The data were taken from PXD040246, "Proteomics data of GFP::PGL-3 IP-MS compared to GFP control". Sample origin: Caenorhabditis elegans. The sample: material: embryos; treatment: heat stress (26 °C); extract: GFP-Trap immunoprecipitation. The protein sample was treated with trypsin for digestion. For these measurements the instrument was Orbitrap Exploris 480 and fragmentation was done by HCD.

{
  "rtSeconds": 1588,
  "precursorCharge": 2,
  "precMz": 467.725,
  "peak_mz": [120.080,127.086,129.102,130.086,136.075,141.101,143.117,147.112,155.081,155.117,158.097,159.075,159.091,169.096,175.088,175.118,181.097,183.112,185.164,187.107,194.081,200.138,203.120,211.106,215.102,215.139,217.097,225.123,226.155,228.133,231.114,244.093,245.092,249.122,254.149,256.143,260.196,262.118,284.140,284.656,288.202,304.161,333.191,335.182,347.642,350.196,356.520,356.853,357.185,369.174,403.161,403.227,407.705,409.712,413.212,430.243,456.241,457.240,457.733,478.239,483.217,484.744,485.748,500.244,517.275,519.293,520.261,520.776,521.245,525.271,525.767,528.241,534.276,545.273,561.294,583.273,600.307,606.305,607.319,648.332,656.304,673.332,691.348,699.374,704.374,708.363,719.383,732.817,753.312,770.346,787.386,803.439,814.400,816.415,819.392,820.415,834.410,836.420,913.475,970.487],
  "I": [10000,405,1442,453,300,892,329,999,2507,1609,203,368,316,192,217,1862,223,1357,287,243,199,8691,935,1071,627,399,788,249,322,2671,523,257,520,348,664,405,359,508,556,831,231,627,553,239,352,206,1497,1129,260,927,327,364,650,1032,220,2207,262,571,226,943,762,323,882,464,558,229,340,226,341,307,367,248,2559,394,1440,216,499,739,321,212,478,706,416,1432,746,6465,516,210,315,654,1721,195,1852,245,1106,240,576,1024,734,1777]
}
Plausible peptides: {"FNQDPWK": 0.99}
Theoretical neutral mass: 933.4345 Da | Share of listed intensity explained: 24% | Backbone bonds with an ion: 6 of 6
Fragment assignments:
Imm-F: 120.080
y1-H2O: 129.102
y1-NH3: 130.086
y1: 147.112
Imm-W: 159.091
b2-NH3: 245.092
b2: 262.118
y2: 333.191
y3-NH3: 413.212
y3: 430.243
y4-NH3: 528.241
y4: 545.273
y5-NH3: 656.304
y5: 673.332
y6-NH3: 770.346
y6: 787.386